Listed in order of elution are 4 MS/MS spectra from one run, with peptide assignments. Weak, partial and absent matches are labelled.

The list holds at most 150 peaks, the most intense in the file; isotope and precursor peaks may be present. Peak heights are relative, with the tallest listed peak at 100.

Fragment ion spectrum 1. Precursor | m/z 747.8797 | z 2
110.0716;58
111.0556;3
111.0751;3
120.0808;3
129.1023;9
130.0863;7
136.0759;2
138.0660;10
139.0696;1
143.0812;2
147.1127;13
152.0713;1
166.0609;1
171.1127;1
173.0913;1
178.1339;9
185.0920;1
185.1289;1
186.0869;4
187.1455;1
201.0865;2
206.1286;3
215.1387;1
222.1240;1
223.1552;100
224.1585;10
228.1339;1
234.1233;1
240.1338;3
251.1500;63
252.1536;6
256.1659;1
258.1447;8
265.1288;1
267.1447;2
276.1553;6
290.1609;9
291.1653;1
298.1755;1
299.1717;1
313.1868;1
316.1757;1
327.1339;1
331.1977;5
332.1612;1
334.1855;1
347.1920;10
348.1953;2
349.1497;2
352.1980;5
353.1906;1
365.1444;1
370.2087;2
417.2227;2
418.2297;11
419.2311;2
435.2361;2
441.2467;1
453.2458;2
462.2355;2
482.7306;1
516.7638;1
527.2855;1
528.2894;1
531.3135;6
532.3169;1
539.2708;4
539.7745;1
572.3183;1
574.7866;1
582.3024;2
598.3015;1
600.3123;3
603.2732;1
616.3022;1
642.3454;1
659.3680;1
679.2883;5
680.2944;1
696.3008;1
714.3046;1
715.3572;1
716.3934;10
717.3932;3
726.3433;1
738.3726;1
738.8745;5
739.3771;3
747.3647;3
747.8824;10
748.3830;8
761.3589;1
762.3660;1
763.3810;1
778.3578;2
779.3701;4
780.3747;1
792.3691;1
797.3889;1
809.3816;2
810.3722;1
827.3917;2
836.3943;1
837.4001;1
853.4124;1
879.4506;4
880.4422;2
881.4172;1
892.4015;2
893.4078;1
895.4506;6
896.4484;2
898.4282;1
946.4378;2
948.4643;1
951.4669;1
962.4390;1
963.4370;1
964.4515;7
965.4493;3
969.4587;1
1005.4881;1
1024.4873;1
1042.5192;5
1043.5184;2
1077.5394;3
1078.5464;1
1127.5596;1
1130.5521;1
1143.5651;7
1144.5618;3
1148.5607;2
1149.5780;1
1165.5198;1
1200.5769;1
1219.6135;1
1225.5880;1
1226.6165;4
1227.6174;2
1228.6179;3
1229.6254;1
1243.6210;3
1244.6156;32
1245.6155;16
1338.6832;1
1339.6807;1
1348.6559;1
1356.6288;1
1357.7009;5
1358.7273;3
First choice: not identified

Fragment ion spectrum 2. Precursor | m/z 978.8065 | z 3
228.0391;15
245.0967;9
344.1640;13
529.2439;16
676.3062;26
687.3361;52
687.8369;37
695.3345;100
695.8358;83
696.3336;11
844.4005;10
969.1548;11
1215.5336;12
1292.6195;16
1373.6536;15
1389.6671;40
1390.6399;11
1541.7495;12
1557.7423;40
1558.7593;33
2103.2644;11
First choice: GMDTLALPM(ox)VANFPAPPTEEASTAIW(diox)R
Match confidence: less likely
Other contenders: GM(ox)DTLALPMVANFPAPPTEEASTAIW(diox)R (less likely)
Positional isomers that this scan does not fully resolve.
Peaks accounted for (first sequence): 245.0967 is int(PM(ox)) | 344.1640 is int(PM(ox)V) | 529.2439 is int(PM(ox)VAN) | 676.3062 is int(PM(ox)VANF) | 695.3345 is y12²⁺ | 695.8358 is y12²⁺ 13C | 696.3336 is y12²⁺ 13C2 | 844.4005 is y15-NH3²⁺ | 1292.6195 is y11 | 1373.6536 is y25²⁺ | 1389.6671 is y12 | 1557.7423 is y14

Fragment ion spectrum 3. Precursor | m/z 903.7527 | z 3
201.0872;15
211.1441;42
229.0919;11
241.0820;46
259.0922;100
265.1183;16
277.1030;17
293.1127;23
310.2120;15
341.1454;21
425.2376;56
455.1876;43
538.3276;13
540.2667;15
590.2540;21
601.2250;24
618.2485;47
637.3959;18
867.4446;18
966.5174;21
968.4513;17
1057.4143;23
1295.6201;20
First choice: IVDPLVDDVAEEPLFPENNYYEE
Match confidence: highly likely
Other contenders: n/a
Molecular formula: C123H177N25O44 | Precursor error: -0.7 ppm | Protein's organism: Caulobacter vibrioides
Peaks accounted for: 201.0872 is int(AE) | 211.1441 is int(PL) | 229.0919 is int(NN) | 259.0922 is y2-H2O | 265.1183 is int(YE-CO) | 277.1030 is y2 | 293.1127 is int(YE) | 310.2120 is int(PLV) | 341.1454 is int(PEN) | 425.2376 is b4 | 455.1876 is int(PENN) | 538.3276 is b5 | 540.2667 is int(PLVDD) | 618.2485 is int(PENNY) | 637.3959 is b6 | 867.4446 is b8 | 966.5174 is b9 | 1057.4143 is y8 | 1295.6201 is b12

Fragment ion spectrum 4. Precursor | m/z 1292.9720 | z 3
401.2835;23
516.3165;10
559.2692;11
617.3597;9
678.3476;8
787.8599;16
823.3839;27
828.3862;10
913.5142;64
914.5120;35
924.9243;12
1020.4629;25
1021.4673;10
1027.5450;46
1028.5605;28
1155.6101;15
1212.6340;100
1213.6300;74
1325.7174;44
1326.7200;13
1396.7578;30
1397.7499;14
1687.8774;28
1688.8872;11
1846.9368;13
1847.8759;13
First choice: (cam)-MIAWFGGAEPVTAEGAMALASAYQAIGQNPQATDLIR
Match confidence: less likely
Other contenders: M(cam)IAWFGGAEPVTAEGAMALASAYQAIGQNPQATDLIR (less likely)
Positional isomers that this scan does not fully resolve.
Peaks accounted for (first sequence): 401.2835 is y3 | 516.3165 is y4 | 559.2692 is b4 | 617.3597 is y5 | 913.5142 is y8 | 914.5120 is y8 13C | 1020.4629 is b9 | 1021.4673 is b9 13C | 1027.5450 is y9 | 1155.6101 is y10 | 1212.6340 is y11 | 1213.6300 is y11 13C | 1325.7174 is y12 | 1326.7200 is y12 13C | 1396.7578 is y13 | 1397.7499 is y13 13C | 1687.8774 is y15 | 1688.8872 is y15 13C

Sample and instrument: The biological material was derived from Caulobacter vibrioides. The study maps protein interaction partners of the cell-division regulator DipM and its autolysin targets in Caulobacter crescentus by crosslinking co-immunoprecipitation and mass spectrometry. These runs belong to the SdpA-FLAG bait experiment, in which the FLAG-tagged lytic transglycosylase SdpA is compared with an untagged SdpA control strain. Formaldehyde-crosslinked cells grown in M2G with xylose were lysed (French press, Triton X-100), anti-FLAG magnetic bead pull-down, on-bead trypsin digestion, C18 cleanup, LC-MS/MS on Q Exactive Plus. Sample details: strain: NA1000 derivative; material: cells; extract: anti-FLAG co-immunoprecipitation after formaldehyde crosslinking. Proteins were cut into peptides with trypsin. Instrument: Q Exactive Plus, HCD.